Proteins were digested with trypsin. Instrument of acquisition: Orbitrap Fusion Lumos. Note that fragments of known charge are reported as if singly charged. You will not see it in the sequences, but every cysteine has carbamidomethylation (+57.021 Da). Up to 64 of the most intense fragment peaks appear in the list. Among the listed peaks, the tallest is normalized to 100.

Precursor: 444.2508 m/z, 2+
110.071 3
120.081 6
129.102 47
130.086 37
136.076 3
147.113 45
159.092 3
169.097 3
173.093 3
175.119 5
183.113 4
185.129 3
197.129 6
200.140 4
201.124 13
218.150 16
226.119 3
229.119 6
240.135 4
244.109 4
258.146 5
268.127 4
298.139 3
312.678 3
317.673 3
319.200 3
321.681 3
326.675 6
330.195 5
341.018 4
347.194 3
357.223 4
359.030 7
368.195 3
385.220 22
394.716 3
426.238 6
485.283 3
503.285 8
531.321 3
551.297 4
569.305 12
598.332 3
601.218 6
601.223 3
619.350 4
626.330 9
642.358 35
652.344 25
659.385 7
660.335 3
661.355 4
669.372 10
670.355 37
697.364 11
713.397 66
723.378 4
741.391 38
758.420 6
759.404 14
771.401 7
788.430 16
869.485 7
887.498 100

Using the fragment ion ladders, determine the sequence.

Neutral precursor mass: 886.487 Da, from m/z 444.2508 at charge 2+.

y series from the C-terminal end, starting value H2O + H+ (19.018):
y1 147.113: +128.095 = K
y2 218.150: +71.037 = A
y3 319.200: +101.050 = T
y5 503.285: +184.085 = a gap, perhaps P + S
y6 659.385: +156.100 = R
y7 788.430: +129.045 = E
Delta (MH+ - last y): 99.06 = V

b series, N-terminal residue first, counted from a proton (1.007):
b2 229.119: +228.112 = a gap, perhaps D + L/I, or E + V, or M + P
b3 385.220: +156.101 = R
b5 569.305: +184.085 = a gap, perhaps P + S
b6 670.355: +101.050 = T
b7 741.391: +71.036 = A
Mass difference, last b ion to MH+ minus H2O: 128.09 = K

Combined: VER<184.085>TAK. These steps give only the mass of each gap.

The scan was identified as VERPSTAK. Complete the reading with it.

Gap 184.085 -> PS (184.085)
The peptide's calculated mass is 886.487 Da.

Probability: 99%
Fragment matches: 147.113 [y1], 218.150 [y2], 319.200 [y3], 503.285 [y5], 659.385 [y6], 330.195 [y6^2+], 788.430 [y7], 394.716 [y7^2+], 229.119 [b2], 385.220 [b3], 569.305 [b5], 670.355 [b6], 741.391 [b7], 129.102 [y1-H2O], 130.086 [y1-NH3], 200.140 [y2-H2O], 642.358 [y6-NH3], 321.681 [y6-NH3^2+], 771.401 [y7-NH3], 368.195 [b3-NH3], 551.297 [b5-H2O], 652.344 [b6-H2O], 326.675 [b6-H2O^2+], 723.378 [b7-H2O], 201.124 [a2], 357.223 [a3], 713.397 [a7], 887.498 [precursor], 173.093 [internal-TA]